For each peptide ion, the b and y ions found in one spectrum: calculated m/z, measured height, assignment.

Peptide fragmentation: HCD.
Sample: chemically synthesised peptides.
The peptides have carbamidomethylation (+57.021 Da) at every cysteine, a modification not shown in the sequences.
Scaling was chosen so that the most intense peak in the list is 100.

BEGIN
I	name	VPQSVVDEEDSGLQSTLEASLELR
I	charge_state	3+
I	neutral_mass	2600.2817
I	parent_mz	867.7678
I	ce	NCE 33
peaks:
175.119 | 20 = y1; 197.128 | 3 = b2; 288.203 | 31 = y2; 325.187 | 6 = b3;
412.219 | 16 = b4; 417.246 | 15 = y3; 511.287 | 31 = b5; 530.330 | 16 = y4;
610.356 | 30 = b6; 617.362 | 44 = y5; 688.399 | 64 = y6; 725.383 | 16 = b7;
752.404 | 4 = y14++; 817.441 | 100 = y7; 854.425 | 15 = b8; 930.525 | 61 = y8;
983.468 | 13 = b9; 1031.573 | 45 = y9; 1098.495 | 18 = b10; 1118.605 | 90 = y10;
1185.527 | 5 = b11; 1242.548 | 56 = b12; 1246.664 | 39 = y11; 1355.633 | 19 = b13;
1483.691 | 3 = b14
END

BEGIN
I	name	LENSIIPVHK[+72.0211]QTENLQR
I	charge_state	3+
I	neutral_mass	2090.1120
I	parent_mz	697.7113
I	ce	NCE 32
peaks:
175.119 | 21 = y1; 243.134 | 45 = b2; 303.178 | 3 = y2; 357.177 | 9 = b3;
416.262 | 1 = y3; 444.209 | 12 = b4; 530.305 | 5 = y4; 544.788 | 1 = y8++;
557.293 | 3 = b5; 602.340 | 1 = b10++; 613.318 | 44 = y9++; 659.347 | 6 = y5;
662.852 | 7 = y10++; 711.378 | 100 = y11++; 760.395 | 7 = y6; 767.920 | 38 = y12++;
824.462 | 7 = y13++; 867.979 | 15 = y14++; 888.453 | 18 = y7; 925.000 | 22 = y15++;
989.521 | 4 = y16++; 1088.569 | 9 = y8; 1225.628 | 11 = y9; 1324.697 | 3 = y10;
1421.750 | 23 = y11; 1534.834 | 1 = y12; 1675.865 | 1 = b14
END

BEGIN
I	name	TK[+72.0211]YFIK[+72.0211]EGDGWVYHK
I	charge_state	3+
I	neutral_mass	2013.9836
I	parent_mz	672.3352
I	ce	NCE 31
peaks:
147.113 | 92 = y1; 284.172 | 100 = y2; 302.171 | 64 = b2; 395.206 | 26 = y6++;
447.235 | 31 = y3; 465.234 | 30 = b3; 546.303 | 20 = y4; 556.287 | 5 = b8++;
612.303 | 50 = b4; 642.311 | 26 = b10++; 702.351 | 6 = y11++; 725.387 | 38 = b5;
789.404 | 33 = y6; 857.417 | 6 = y13++; 961.453 | 33 = y8; 1054.546 | 6 = b7;
1090.495 | 27 = y9; 1111.567 | 12 = b8; 1226.594 | 3 = b9; 1290.611 | 14 = y10;
1568.763 | 3 = b12
END

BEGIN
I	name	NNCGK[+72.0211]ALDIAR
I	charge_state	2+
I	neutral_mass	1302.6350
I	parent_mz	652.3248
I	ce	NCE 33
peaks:
175.119 | 85 = y1; 246.156 | 21 = y2; 294.179 | 13 = y5++; 359.240 | 28 = y3;
474.267 | 30 = y4; 587.351 | 40 = y5; 658.388 | 100 = y6; 858.504 | 33 = y7;
915.526 | 87 = y8
END

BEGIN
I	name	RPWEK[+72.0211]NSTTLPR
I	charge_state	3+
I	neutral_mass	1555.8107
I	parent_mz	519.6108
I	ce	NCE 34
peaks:
175.119 | 16 = y1; 254.161 | 39 = b2; 272.172 | 49 = y2; 385.203 | 9 = b5++;
385.256 | 31 = y3; 440.240 | 24 = b3; 442.225 | 3 = b6++; 485.741 | 7 = b7++;
486.303 | 100 = y4; 569.283 | 52 = b4; 587.351 | 50 = y5; 674.383 | 42 = y6;
769.399 | 37 = b5; 788.426 | 24 = y7; 883.442 | 31 = b6; 970.474 | 5 = b7;
988.542 | 4 = y8
END

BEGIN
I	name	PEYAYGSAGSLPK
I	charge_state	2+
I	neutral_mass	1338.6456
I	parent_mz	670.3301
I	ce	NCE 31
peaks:
147.113 | 77 = y1; 227.103 | 100 = b2; 244.166 | 75 = y2; 357.250 | 3 = y3;
390.166 | 43 = b3; 440.232 | 1 = y9++; 461.203 | 15 = b4; 501.303 | 10 = y5;
572.340 | 13 = y6; 624.266 | 7 = b5; 659.372 | 9 = y7; 681.288 | 1 = b6;
716.394 | 31 = y8; 879.457 | 36 = y9; 950.494 | 21 = y10; 1096.495 | 9 = b11;
1113.557 | 41 = y11; 1242.600 | 18 = y12
END

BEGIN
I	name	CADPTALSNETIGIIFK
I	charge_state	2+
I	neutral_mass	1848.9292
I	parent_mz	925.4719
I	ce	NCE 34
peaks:
147.113 | 46 = y1; 232.075 | 52 = b2; 294.181 | 44 = y2; 347.102 | 100 = b3;
407.265 | 36 = y3; 577.371 | 42 = y5; 616.240 | 23 = b6; 690.455 | 17 = y6;
729.324 | 17 = b7; 791.503 | 15 = y7; 1121.620 | 47 = y10; 1234.704 | 41 = y11;
1305.741 | 29 = y12; 1503.842 | 21 = y14; 1618.869 | 11 = y15
END

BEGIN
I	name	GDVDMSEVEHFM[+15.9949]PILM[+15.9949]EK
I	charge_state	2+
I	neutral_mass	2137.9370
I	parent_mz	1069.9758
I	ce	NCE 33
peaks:
147.113 | 53 = y1; 173.056 | 19 = b2; 272.124 | 24 = b3; 276.155 | 43 = y2;
387.151 | 42 = b4; 423.191 | 100 = y3; 536.275 | 54 = y4; 605.224 | 30 = b6;
746.412 | 75 = y6; 1099.436 | 40 = b10; 1246.505 | 44 = b11; 1393.540 | 56 = b12
END

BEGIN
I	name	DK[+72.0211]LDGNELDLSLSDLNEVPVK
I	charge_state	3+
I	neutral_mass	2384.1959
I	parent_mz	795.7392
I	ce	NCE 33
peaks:
147.113 | 21 = y1; 246.181 | 6 = y2; 316.150 | 46 = b2; 343.234 | 100 = y3;
358.167 | 4 = b6++; 422.688 | 4 = b7++; 429.234 | 20 = b3; 442.302 | 19 = y4;
479.230 | 2 = b8++; 536.743 | 3 = b9++; 544.261 | 10 = b4; 571.345 | 5 = y5;
601.283 | 5 = b5; 685.388 | 12 = y6; 715.326 | 9 = b6; 798.472 | 11 = y7;
844.368 | 39 = b7; 913.499 | 16 = y8; 957.452 | 10 = b8; 1000.531 | 43 = y9;
1072.479 | 19 = b9; 1113.615 | 14 = y10; 1185.563 | 3 = b10; 1200.647 | 20 = y11;
1313.731 | 5 = y12; 1428.758 | 5 = y13
END

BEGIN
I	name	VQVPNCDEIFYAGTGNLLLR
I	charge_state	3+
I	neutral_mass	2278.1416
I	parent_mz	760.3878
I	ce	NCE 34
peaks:
175.119 | 100 = y1; 228.134 | 51 = b2; 288.203 | 40 = y2; 327.203 | 29 = b3;
685.436 | 19 = y6; 786.483 | 16 = y7; 843.505 | 70 = y8; 914.542 | 42 = y9;
942.399 | 23 = b8; 1055.483 | 22 = b9; 1077.605 | 27 = y10; 1365.614 | 26 = b11
END

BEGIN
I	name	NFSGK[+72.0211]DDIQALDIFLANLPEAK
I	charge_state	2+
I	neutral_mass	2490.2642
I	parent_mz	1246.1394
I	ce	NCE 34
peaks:
147.113 | 5 = y1; 218.150 | 22 = y2; 262.119 | 23 = b2; 349.151 | 8 = b3;
444.245 | 100 = y4; 557.329 | 17 = y5; 671.372 | 20 = y6; 742.409 | 29 = y7;
836.342 | 8 = b7; 855.493 | 22 = y8; 1002.562 | 18 = y9; 1137.568 | 5 = b20++;
1230.673 | 13 = y11; 1343.757 | 14 = y12; 1414.794 | 9 = y13; 1542.853 | 10 = y14
END

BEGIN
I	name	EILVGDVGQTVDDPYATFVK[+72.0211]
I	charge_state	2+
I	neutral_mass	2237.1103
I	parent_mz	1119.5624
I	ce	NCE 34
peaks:
243.134 | 100 = b2; 356.218 | 57 = b3; 455.286 | 6 = b4; 512.308 | 2 = b5;
627.335 | 7 = b6; 726.403 | 3 = b7; 1012.499 | 12 = y8; 1127.526 | 14 = y9;
1226.594 | 8 = y10; 1327.642 | 11 = y11; 1438.706 | 3 = b14; 1455.700 | 2 = y12;
1512.722 | 14 = y13; 1611.790 | 4 = y14; 1726.817 | 4 = y15; 1783.839 | 16 = y16;
1882.907 | 2 = y17
END

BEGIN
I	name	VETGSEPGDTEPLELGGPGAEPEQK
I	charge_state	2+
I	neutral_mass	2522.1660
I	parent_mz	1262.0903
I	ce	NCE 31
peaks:
147.113 | 4 = y1; 229.118 | 12 = b2; 275.171 | 10 = y2; 330.166 | 8 = b3;
387.187 | 3 = b4; 404.214 | 1 = y3; 474.219 | 7 = b5; 501.267 | 100 = y4;
603.262 | 30 = b6; 630.309 | 18 = y5; 700.315 | 3 = b7; 701.346 | 7 = y6;
711.367 | 7 = y14++; 757.336 | 3 = b8; 758.368 | 6 = y7; 855.421 | 33 = y8;
872.363 | 5 = b9; 912.437 | 29 = y18++; 912.442 | 29 = y9; 960.963 | 67 = y19++;
969.464 | 57 = y10; 973.411 | 4 = b10; 1025.484 | 4 = y20++; 1082.548 | 41 = y11;
1097.511 | 1 = y22++; 1102.453 | 9 = b11; 1148.035 | 3 = y23++; 1211.590 | 10 = y12;
1312.590 | 3 = b13; 1324.674 | 4 = y13; 1421.727 | 58 = y14; 1441.633 | 2 = b14;
1550.770 | 7 = y15; 1554.717 | 3 = b15; 1611.738 | 1 = b16; 1651.817 | 7 = y16;
1668.760 | 3 = b17; 1766.844 | 3 = y17; 1823.866 | 2 = y18; 1893.871 | 1 = b20;
1920.919 | 17 = y19
END